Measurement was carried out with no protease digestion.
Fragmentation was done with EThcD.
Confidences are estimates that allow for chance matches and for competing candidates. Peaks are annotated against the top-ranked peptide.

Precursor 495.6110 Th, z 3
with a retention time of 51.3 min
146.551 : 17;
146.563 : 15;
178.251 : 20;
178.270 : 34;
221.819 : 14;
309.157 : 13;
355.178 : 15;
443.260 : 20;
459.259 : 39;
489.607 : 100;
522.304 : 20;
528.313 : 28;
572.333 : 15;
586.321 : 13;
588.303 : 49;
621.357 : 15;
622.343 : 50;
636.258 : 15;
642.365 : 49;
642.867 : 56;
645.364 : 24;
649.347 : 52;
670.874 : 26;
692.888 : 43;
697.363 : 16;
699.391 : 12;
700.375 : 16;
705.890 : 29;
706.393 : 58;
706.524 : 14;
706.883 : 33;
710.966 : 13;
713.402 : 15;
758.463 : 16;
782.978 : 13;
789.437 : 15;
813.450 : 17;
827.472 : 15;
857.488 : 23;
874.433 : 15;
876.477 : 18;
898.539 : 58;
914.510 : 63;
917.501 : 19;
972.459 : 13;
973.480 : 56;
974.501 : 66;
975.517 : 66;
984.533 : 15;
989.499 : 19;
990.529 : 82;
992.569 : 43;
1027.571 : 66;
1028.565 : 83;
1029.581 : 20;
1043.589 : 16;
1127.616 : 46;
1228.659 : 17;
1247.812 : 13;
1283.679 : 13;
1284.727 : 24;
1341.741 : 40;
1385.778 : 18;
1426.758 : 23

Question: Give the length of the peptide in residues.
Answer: Residues: 13.

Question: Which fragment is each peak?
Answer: 459.259 (c4), 489.607 (precursor-H2O+++), 522.304 (y9++), 572.333 (z5), 588.303 (c5), 622.343 (y11++), 642.365 (c11++), 642.867 (c11++ M+1), 645.364 (y6), 670.874 (z12++), 692.888 (c12++), 758.463 (y7), 857.488 (c7), 898.539 (z8), 914.510 (c8), 1027.571 (z9), 1028.565 (c9), 1043.589 (y9), 1127.616 (c10)

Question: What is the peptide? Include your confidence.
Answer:
1. QLAEERIGNVRTV	99%